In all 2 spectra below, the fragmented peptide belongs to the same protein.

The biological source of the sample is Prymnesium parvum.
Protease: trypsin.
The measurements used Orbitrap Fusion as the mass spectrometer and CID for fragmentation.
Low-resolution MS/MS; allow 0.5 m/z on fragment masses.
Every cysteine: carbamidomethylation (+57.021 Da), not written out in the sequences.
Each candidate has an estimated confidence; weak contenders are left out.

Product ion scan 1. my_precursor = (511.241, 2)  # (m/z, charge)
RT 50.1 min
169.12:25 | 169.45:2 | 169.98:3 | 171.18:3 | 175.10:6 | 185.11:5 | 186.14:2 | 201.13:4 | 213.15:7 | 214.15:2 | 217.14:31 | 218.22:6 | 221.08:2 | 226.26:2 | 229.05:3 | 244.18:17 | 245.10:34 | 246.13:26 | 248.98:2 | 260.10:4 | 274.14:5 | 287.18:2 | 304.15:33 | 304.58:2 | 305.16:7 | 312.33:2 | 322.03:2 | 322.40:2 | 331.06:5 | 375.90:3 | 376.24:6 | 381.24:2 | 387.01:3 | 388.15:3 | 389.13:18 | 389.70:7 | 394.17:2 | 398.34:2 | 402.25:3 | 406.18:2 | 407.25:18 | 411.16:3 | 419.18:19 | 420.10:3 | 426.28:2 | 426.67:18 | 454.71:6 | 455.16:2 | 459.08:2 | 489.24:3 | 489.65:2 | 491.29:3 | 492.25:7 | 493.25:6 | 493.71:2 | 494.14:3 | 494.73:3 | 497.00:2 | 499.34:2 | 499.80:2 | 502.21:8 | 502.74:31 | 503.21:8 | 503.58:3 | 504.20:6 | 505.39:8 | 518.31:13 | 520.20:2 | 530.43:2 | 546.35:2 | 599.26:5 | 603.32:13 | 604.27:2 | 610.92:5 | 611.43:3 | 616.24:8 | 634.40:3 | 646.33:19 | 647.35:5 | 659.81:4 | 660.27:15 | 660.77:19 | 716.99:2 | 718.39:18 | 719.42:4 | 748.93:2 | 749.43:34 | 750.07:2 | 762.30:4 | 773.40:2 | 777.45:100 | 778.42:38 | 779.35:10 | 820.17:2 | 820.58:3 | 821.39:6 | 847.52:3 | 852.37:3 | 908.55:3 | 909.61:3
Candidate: LMMQVDER, high, 99%
Fragment annotation: 777.45 = y6; 778.42 = y6 M+1; 245.10 = b2; 304.15 = y2; 217.14 = a2; 646.33 = y5; 419.18 = y3; 718.39 = b6; 389.13 = y6++; 518.31 = y4; 603.32 = b5; 502.21 = p-H2O++; 175.10 = y1; 376.24 = b3; 647.35 = y5 M+1; 719.42 = b6 M+1; 420.10 = y3 M+1; 847.52 = b7; 604.27 = b5 M+1

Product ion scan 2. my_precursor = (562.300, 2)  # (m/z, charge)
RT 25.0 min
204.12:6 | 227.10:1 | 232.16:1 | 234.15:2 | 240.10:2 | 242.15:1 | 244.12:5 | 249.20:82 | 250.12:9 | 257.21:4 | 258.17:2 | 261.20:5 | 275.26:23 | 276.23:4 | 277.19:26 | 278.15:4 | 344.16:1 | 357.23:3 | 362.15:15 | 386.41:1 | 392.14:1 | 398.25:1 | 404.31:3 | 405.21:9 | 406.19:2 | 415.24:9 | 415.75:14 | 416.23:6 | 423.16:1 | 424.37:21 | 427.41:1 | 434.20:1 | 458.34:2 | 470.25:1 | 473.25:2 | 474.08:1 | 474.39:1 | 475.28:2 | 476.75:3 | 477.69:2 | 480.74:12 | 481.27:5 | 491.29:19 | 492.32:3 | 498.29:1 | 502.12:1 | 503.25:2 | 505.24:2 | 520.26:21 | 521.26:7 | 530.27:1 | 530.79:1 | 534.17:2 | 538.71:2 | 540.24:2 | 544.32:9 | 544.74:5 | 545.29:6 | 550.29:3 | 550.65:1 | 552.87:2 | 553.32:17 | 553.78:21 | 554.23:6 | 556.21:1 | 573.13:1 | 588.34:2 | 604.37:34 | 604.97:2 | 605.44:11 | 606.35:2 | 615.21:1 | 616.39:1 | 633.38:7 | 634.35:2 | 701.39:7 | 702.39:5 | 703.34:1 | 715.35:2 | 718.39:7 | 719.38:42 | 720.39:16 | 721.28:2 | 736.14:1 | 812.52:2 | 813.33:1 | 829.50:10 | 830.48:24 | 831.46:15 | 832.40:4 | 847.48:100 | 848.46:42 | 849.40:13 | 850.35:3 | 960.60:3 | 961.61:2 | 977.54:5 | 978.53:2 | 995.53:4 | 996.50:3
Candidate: YIQDLSEKK, high, 99%
Fragment annotation: 847.48 = y7; 249.20 = a2; 719.38 = y6; 848.46 = y7 M+1; 604.37 = y5; 277.19 = b2; 830.48 = y7-NH3; 275.26 = y2; 520.26 = b4; 424.37 = y7++; 491.29 = y4; 553.32 = p-H2O++; 720.39 = b6; 831.46 = y7-NH3 M+1; 829.50 = y7-H2O; 405.21 = b3; 415.24 = y7-H2O++; 521.26 = b4 M+1; 701.39 = y6-H2O; 633.38 = b5; 977.54 = b8; 257.21 = y2-H2O; 404.31 = y3; 978.53 = b8 M+1; 406.19 = b3 M+1; 721.28 = b6 M+1; 634.35 = b5 M+1

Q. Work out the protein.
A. ABC transporter domain-containing protein (AB1Y20_005507, A0AB34J6F6).

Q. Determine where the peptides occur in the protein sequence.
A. YIQDLSEKK (560-568), LMMQVDER (836-843).

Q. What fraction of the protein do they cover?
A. Of 1045 residues, they cover 17 (2%).